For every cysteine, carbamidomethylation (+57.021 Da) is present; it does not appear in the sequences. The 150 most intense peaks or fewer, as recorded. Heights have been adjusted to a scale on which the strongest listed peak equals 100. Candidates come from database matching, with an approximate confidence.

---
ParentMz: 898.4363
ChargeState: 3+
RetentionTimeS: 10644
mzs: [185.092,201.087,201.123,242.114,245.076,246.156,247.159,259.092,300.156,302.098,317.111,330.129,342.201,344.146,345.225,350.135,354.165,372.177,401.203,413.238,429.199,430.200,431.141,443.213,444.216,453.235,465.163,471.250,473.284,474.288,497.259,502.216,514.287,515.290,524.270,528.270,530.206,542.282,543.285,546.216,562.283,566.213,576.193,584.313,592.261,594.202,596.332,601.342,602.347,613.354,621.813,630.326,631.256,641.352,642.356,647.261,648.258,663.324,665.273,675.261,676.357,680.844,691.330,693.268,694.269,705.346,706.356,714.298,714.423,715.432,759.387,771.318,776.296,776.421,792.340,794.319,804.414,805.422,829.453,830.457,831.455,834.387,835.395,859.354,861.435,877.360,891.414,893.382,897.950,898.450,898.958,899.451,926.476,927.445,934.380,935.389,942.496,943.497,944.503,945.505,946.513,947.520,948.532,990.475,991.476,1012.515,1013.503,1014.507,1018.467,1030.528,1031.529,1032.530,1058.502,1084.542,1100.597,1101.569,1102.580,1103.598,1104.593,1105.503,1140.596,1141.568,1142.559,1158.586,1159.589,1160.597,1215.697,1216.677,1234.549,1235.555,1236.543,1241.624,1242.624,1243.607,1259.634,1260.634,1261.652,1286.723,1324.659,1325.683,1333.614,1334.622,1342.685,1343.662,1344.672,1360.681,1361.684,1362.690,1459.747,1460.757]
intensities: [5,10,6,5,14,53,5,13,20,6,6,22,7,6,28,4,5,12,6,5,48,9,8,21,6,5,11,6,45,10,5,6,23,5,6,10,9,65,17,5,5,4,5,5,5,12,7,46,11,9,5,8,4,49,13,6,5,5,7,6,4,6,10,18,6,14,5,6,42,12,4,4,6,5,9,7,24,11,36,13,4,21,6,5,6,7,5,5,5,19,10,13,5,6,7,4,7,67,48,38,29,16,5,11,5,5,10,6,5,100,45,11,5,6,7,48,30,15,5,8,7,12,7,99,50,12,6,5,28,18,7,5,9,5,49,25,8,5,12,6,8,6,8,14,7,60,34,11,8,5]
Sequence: VAEEIVYGEDEVTTGASNDLQQVAR [firm, 99%]
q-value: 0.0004
Assigned peaks: y2+ 246.16, y3+ 345.23, y4+ 473.28, y5+ 601.34, y6+ 714.42, y7+ 829.45, y8+ 943.50, y9+ 1030.53, y10+ 1101.57, y11+ 1158.59, y12+ 1259.63, y12++ 630.33, y13+ 1360.68, y13++ 680.84, y14+ 1459.75, b3+ 300.16, b4+ 429.20, b5+ 542.28, b6+ 641.35, b7+ 804.41, b8+ 861.44, b9+ 990.48, b10+ 1105.50, b11+ 1234.55, b12+ 1333.61, y5-NH3+ 584.31, y8-NH3+ 926.48, y9-H2O+ 1012.52, y9-NH3+ 1013.50, y10-NH3+ 1084.54, y11-NH3+ 1141.57, y12-H2O+ 1241.62, y12-NH3++ 621.81, y13-NH3+ 1343.66, b5-H2O+ 524.27, a4+ 401.20, a5+ 514.29, a6+ 613.35, a7+ 776.42, int. AE 201.09, int. VT 201.12, int. ED 245.08, int. EE 259.09, int. GED 302.10, int. SND 317.11, int. AEE 330.13, int. EIV 342.20, int. DEV 344.15, int. YGE 350.14, int. EEI-H2O 354.17, int. EEI 372.18, int. GEDE 431.14, int. AEEI 443.21, int. YGED 465.16, y2+ 13C 247.16, b4+ 13C 430.20, int. AEEI 13C 444.22, y4+ 13C 474.29, a5+ 13C 515.29, b5+ 13C 543.29, y5+ 13C 602.35, b6+ 13C 642.36, y6+ 13C 715.43, b7+ 13C 805.42, y7+ 13C 830.46, y7+ 13C2 831.46, y8+ 13C 944.50, y8+ 13C2 945.51, y8+ 13C3 946.51, b9+ 13C 991.48, y9-NH3+ 13C 1014.51, y9+ 13C 1031.53, y9+ 13C2 1032.53, y10+ 13C 1102.58, y11+ 13C 1159.59, y11+ 13C2 1160.60, b11+ 13C 1235.56, y12+ 13C 1260.63, b12+ 13C 1334.62, y13-NH3+ 13C 1344.67, y13+ 13C 1361.68, y13+ 13C2 1362.69, y14+ 13C 1460.76

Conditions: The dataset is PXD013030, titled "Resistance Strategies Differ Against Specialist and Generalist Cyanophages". Sample conditions: organism: Synechococcus; treatment: cyanophage infection. Digested with trypsin. Peptides were fragmented with HCD and the spectra were recorded on Q Exactive.